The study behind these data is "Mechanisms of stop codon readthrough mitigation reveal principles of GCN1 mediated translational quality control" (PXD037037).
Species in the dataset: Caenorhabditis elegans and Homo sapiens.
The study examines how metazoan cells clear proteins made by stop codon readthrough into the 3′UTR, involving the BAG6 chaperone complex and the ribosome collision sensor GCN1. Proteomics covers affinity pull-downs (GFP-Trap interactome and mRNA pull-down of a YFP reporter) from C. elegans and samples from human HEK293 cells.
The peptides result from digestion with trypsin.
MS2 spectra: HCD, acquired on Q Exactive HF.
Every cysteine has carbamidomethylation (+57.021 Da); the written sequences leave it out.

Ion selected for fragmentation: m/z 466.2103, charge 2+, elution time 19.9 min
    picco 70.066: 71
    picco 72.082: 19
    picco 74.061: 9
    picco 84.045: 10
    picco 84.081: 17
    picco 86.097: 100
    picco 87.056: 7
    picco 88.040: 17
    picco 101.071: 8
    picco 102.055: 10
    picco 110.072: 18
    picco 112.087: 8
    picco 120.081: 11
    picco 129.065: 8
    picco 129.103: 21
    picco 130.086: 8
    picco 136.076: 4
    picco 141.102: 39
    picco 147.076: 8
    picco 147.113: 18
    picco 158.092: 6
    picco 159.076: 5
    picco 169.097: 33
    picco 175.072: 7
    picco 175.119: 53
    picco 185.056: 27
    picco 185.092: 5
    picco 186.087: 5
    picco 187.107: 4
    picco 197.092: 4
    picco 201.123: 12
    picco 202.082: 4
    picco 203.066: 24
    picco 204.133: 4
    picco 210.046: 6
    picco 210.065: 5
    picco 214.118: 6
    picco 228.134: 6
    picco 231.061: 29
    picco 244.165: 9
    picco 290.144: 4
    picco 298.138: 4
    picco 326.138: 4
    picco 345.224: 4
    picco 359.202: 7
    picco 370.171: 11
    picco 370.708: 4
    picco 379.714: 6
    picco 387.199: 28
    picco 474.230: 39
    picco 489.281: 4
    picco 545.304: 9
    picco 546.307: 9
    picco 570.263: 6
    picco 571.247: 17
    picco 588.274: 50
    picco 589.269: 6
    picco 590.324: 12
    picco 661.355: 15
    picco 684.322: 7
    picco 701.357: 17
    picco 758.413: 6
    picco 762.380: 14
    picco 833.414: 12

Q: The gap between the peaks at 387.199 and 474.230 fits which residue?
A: The difference is 87.031, which corresponds to serine (S), residue mass 87.032.

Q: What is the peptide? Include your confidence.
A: DDLNSPDR
Match probability: 99%

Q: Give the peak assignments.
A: 175.119 y1, 290.144 y2, 387.199 y3, 474.230 y4, 588.274 y5, 701.357 y6, 231.061 b2, 158.092 y1-NH3, 370.171 y3-NH3, 570.263 y5-H2O, 571.247 y5-NH3, 326.138 b3-H2O, 88.040 a1, 203.066 a2, 185.092 internal SP, 202.082 internal NS, 228.134 internal LN, 70.066 imm P, 86.097 imm L/I, 87.056 imm N, 112.087 imm R-NH3

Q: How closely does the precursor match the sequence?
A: Referenced to the computed m/z of 466.2094, the error is +1.9 ppm.